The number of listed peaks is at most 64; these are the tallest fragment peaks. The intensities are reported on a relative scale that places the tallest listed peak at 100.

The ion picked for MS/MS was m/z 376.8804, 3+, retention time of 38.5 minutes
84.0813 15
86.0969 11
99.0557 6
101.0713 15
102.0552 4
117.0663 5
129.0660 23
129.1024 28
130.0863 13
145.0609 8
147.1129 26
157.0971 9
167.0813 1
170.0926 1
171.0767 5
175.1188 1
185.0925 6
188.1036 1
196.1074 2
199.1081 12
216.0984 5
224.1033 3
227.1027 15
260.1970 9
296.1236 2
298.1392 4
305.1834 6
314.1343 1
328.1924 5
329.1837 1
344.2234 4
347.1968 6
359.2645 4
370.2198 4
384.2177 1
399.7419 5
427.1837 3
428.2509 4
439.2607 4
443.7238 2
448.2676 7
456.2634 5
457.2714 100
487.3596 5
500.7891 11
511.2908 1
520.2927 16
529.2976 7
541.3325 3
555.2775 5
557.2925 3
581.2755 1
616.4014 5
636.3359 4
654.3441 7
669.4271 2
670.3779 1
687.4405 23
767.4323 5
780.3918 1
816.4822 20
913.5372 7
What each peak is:
147.11  y1+
260.20  y2+
359.26  y3+
487.36  y4+
616.40  y5+
687.44  y6+
344.22  y6++
816.48  y7+
913.54  y8+
457.27  y8++
305.18  y8+++
500.79  y9++
529.30  y10++
129.07  b2+
216.10  b3+
129.10  y1-H2O+
130.09  y1-NH3+
669.43  y6-H2O+
399.74  y7-H2O++
448.27  y8-H2O++
520.29  y10-H2O++
101.07  a2+
188.10  a3+
117.07  internal GS-CO
145.06  internal GS
157.10  internal SP-CO
167.08  internal SP-H2O
185.09  internal SP
199.11  internal PE-CO
227.10  internal PE
296.12  internal SPE-H2O
298.14  internal PEA
314.13  internal SPE
329.18  internal AEK
427.18  internal PEAE
428.25  internal AEKV
555.28  internal PEAEK
654.34  internal PEAEKV
84.08  Imm-K-NH3
86.10  Imm-L/I
102.06  Imm-E
Candidate: AGSPEAEKVIK - almost certain
Explained intensity: 88% | Species: Pseudomonas aeruginosa | Observed mass: 1127.619 Da

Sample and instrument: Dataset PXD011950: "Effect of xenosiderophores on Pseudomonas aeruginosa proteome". Sample origin: Pseudomonas aeruginosa PAO1. The study asks how Pseudomonas aeruginosa changes its proteome when it senses siderophores made by other microbes (xenosiderophores). PAO1 was grown under iron starvation with or without different xenosiderophores, and cell lysates were analysed by shotgun proteomics in biological triplicates. Sample details: strain: PAO1; material: cell lysate; medium: iron-starvation medium. The digestion used trypsin. Tandem mass spectra were obtained on Q Exactive.